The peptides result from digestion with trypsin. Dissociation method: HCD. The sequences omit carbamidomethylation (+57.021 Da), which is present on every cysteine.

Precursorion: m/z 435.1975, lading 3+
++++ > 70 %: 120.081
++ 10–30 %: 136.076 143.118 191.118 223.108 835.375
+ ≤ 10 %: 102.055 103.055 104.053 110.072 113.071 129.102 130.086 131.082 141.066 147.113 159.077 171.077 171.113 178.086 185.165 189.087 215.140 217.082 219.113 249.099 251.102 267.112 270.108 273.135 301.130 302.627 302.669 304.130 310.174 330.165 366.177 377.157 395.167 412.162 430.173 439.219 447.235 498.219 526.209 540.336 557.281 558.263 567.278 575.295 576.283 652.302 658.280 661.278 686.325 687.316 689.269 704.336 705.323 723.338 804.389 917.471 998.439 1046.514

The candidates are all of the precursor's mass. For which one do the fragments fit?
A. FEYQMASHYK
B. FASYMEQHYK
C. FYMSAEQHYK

B fits best. Looking at matched b and y ions, we get 3 for A, 8 for B and 5 for C.

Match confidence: confident
What each peak is:
102.06 → immonium E
104.05 → immonium M
110.07 → immonium H
120.08 → immonium F
129.10 → y1-H2O+
130.09 → y1-NH3+
131.08 → AS-CO internal
136.08 → immonium Y
141.07 → AS-H2O internal
147.11 → y1+
159.08 → AS internal
191.12 → a2+
219.11 → b2+
223.11 → SY-CO internal
251.10 → SY internal
273.14 → HY-CO internal
301.13 → HY internal
310.17 → y2+
377.16 → EQH-H2O internal
395.17 → EQH internal
447.24 → y3+
526.21 → MEQH internal
557.28 → y4-H2O+
558.26 → y4-NH3+
575.30 → y4+
686.33 → y5-H2O+
704.34 → y5+
835.38 → y6+
998.44 → y7+
Further peaks fit a co-eluting peptide: VASEIVEHYEK (3+, m/z 435.22): b2+ 171.11, y3+ 439.22, y5+ 705.32, y6+ 804.39, y7+ 917.47, y8+ 1046.51